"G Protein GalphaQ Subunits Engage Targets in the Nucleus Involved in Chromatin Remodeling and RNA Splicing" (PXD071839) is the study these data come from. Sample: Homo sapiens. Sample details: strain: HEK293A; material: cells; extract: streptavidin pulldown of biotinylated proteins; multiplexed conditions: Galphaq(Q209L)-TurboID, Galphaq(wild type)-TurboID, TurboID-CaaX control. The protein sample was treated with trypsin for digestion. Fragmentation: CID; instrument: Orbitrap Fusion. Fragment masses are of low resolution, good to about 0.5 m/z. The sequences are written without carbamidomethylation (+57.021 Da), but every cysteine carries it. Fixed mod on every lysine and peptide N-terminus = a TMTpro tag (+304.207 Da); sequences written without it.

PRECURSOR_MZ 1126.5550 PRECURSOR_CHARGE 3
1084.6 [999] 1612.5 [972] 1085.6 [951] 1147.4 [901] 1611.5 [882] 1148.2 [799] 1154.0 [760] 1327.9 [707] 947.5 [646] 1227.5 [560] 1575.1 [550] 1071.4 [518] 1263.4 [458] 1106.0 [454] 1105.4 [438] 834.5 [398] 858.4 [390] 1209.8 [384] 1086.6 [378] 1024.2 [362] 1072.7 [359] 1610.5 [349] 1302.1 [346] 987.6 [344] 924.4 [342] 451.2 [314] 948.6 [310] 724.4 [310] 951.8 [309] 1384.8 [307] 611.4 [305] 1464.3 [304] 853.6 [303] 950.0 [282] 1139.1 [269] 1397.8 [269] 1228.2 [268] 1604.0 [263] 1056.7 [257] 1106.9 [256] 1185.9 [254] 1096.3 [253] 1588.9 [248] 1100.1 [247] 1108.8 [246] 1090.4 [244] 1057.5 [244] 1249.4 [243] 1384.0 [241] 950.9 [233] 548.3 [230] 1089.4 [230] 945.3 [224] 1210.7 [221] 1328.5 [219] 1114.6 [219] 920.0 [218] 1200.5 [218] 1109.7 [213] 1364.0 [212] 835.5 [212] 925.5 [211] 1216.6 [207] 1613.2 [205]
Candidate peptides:
1. TSAAQAIHPGCGFLSEN[+0.9840]MEFAELCK [0.95]
Mods: deamidation on N17 | Molecular formula: C134[13C]14H231N33[15N]4O46S3 | Mass error: +1.3 ppm | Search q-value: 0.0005 | Protein match: Methylcrotonoyl-CoA carboxylase subunit alpha, mitochondrial (MCCC1, Q96RQ3) | Location: 119-143 | Protein's organism: Homo sapiens | Observed mass: 3376.643 Da | Order not shown by the fragments: T1-A6, P9-L14, S15-N17
Fragment annotation:
1084.6 [999](b8) 1612.5 [972](none) 1085.6 [951](none) 1147.4 [901](y17²⁺) 1611.5 [882](none) 1148.2 [799](none) 1154.0 [760](b19²⁺) 1327.9 [707](b22²⁺) 947.5 [646](b7) 1227.5 [560](b20²⁺) 1575.1 [550](none) 1071.4 [518](y6) 1263.4 [458](b21²⁺) 1106.0 [454](none) 1105.4 [438](none) 834.5 [398](b6) 858.4 [390](b14²⁺) 1209.8 [384](none) 1086.6 [378](none) 1024.2 [362](b17²⁺) 1072.7 [359](none) 1610.5 [349](none) 1302.1 [346](none) 987.6 [344](none) 924.4 [342](y5) 451.2 [314](y1) 948.6 [310](b7+i) 724.4 [310](y3) 951.8 [309](none) 1384.8 [307](none) 611.4 [305](y2) 1464.3 [304](b24²⁺) 853.6 [303](y4) 950.0 [282](none) 1139.1 [269](none) 1397.8 [269](none) 1228.2 [268](none) 1604.0 [263](none) 1056.7 [257](a8) 1106.9 [256](none) 1185.9 [254](none) 1096.3 [253](none) 1588.9 [248](none) 1100.1 [247](none) 1108.8 [246](none) 1090.4 [244](none) 1057.5 [244](none) 1249.4 [243](none) 1384.0 [241](b23²⁺) 950.9 [233](none) 548.3 [230](none) 1089.4 [230](b18²⁺) 945.3 [224](none) 1210.7 [221](none) 1328.5 [219](none) 1114.6 [219](none) 920.0 [218](none) 1200.5 [218](y7) 1109.7 [213](none) 1364.0 [212](none) 835.5 [212](b6+i) 925.5 [211](y5+i) 1216.6 [207](none) 1613.2 [205](none)